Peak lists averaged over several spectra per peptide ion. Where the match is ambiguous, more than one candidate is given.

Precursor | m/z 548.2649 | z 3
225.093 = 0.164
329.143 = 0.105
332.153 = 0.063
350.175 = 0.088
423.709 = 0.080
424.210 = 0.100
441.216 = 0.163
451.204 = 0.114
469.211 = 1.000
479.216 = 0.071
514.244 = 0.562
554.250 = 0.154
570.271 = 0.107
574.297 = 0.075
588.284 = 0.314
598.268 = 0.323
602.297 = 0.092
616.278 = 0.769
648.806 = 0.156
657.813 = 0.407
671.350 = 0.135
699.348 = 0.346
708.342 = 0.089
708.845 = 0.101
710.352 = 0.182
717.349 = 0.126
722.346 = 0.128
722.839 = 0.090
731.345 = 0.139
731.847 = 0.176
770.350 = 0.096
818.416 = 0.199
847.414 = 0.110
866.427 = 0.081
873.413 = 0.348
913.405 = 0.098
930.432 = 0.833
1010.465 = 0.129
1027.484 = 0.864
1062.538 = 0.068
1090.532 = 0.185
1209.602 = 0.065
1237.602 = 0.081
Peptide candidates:
* HSPFFPGYRPQFY | 99%
Modified residues: none
Molecular formula: C82H103N19O18
Calculated monoisotopic mass: 1641.7728 Da
Matched intensity: 81%
Stretches of unproven order: H1-S2, P3-F4, P10-Q11
Assignments: 225.09 is b2, 329.14 is y2, 332.15 is int SPF, 441.22 is a4, 451.20 is b4-H2O, 469.21 is b4, 479.22 is int SPFF, 514.24 is y8++, 554.25 is y4, 588.28 is a5, 598.27 is b5-H2O, 616.28 is b5, 648.81 is b11-H2O++, 657.81 is b11++, 699.35 is int PGYRPQ, 710.35 is y5, 722.35 is b12-H2O++, 722.84 is b12-NH3++, 731.35 is b12++, 731.85 is b12++ isotope, 770.35 is b7, 873.41 is y6, 913.41 is y7-NH3, 930.43 is y7, 1010.47 is y8-NH3, 1027.48 is y8

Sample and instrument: The biological source of the sample is Zea mays. The experiment used CID for fragmentation.